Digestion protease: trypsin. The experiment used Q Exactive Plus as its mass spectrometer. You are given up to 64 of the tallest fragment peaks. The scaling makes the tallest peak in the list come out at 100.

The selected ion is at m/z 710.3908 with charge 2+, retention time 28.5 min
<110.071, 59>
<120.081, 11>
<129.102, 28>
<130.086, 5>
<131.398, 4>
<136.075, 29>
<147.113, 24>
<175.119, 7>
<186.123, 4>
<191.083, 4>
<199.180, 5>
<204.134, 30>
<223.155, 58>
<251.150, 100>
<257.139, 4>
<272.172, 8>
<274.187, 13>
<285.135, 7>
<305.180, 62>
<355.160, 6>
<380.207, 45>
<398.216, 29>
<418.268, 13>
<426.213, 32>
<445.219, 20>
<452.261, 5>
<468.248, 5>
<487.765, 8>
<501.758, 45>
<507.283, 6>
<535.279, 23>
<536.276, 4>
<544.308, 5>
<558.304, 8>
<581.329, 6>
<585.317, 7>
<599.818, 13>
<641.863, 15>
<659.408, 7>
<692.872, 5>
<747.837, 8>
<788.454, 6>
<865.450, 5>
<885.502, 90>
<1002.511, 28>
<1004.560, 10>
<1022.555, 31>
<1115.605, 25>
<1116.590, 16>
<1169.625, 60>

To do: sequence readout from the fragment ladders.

Precursor record: m/z 710.3908 | charge 2+ | neutral mass 1418.767 Da.

y series (read from the C-terminus; start 19.018, water plus a proton):
y1 147.113: +128.095 = K
y2 204.134: +57.021 = G
y3 305.180: +101.046 = T
y4 418.268: +113.088 = L/I
y6 659.408: +241.140 = possibly L/I + Q (order not shown)
y7 788.454: +129.046 = E
y8 885.502: +97.048 = P
y9 1022.555: +137.053 = H
y10 1169.625: +147.070 = F
Mass difference, last y ion to MH+: 250.15 = possibly H + L/I (order not shown)

From a start of one proton (1.007), the b ions read from the N-terminal end:
b2 251.150: +250.143 = possibly H + L/I (order not shown)
b3 398.216: +147.066 = F
b4 535.279: +137.063 = H
b 1002.511: +467.232 = a gap, left open
b 1115.605: +113.094 = L/I
Subtract the last b ion from the whole peptide (MH+, less water): 286.16 = a gap, left open

Together the steps give [250.143]FHPE[241.140]LTGK, with each open stretch written as its mass. L is written for L/I.

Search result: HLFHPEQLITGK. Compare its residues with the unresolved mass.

250.143 Da is HL, whose residues add up to 250.143.
241.140 Da is QL, whose residues add up to 241.143.
Whole peptide: calculated 1418.767 Da, measured 1418.767.

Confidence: firm
Fragment assignments: immonium H at 110.071, immonium F at 120.081, y1-18 at 129.102, y1-17 at 130.086, y1 at 147.113, y2-18 at 186.123, y2 at 204.134, a2 at 223.155, b2 at 251.150, FH-28 internal at 257.139, FH internal at 285.135, y3 at 305.180, PEQ internal at 355.160, b3-18 at 380.207, b3 at 398.216, y4 at 418.268, b7^2+ at 445.219, b8^2+ at 501.758, a4 at 507.283, b4 at 535.279, b9^2+ at 558.304, PEQLI internal at 581.329, y10^2+ at 585.317, b10-18^2+ at 599.818, y11^2+ at 641.863, y6 at 659.408, y7 at 788.454, y8 at 885.502, b8 at 1002.511, y9-18 at 1004.560, y9 at 1022.555, b9 at 1115.605, y10 at 1169.625